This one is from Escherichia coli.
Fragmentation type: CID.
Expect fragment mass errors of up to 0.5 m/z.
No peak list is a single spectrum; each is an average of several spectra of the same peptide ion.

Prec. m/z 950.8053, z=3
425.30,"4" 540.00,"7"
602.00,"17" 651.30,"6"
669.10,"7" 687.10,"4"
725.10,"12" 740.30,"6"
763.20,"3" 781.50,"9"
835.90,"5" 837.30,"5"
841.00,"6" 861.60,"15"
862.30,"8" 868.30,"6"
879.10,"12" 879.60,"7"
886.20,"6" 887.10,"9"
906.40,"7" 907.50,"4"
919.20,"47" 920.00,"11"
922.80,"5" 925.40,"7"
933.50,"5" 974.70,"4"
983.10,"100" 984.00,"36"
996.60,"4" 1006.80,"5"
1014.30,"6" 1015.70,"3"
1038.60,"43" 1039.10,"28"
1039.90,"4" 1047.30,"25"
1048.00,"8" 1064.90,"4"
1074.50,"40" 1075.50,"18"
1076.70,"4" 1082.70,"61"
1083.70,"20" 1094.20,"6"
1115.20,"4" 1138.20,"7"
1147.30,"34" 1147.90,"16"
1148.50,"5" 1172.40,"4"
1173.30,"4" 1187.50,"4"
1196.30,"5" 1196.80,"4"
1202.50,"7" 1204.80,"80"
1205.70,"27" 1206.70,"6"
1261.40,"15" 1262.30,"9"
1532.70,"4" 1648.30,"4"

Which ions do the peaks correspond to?
y11++ = 602.00 | y13++ = 725.10 | b7-H2O+ = 740.30 | y14++ = 781.50 | y15++ = 861.60 | y24+++ = 879.10 | y8+ = 906.40 | y8+ isotope = 907.50 | y16++ = 919.20 | b9-H2O+ = 925.40 | y18++ = 983.10 | b10-H2O+ = 996.60 | b10+ = 1014.30 | y19++ = 1047.30 | y10+ = 1074.50 | y10+ isotope = 1075.50 | y20++ = 1082.70 | y21++ = 1147.30 | y11+ = 1202.50 | y22++ = 1204.80 | y23++ = 1261.40

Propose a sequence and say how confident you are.
* ESLLDEAQGADC[Carbamidomethyl]LM[Oxidation]VKPAGAYLDIVR: 99%

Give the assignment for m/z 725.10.
Ion y13++ is the peak at m/z 725.10: the last 13 residues (MVKPAGAYLDIVR), charge 2+.

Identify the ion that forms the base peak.
Ion y18++ is the peak at m/z 983.10: the last 18 residues (GADCLMVKPAGAYLDIVR), charge 2+.

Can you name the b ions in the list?
b10.